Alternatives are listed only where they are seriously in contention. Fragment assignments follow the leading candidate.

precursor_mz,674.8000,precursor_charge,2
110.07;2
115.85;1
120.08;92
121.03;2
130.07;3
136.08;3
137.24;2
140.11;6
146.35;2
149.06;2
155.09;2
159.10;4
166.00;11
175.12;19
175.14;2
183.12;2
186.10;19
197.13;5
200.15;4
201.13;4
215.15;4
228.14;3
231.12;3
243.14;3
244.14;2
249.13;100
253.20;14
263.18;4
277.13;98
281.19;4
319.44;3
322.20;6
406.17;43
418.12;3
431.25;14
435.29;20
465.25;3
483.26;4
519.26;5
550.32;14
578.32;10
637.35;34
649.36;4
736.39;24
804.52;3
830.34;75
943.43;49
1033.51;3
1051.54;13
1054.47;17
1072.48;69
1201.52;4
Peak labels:
1072.48,y8
1054.47,y8-18
Leading candidate: QFELYDETFR isolated at M+1
ID confidence: 35%
Alternative assignments: Q(deam)FELYDETFR (25%)

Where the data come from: The analysed material came from Homo sapiens. The protease used was trypsin. How were the ions fragmented? By HCD.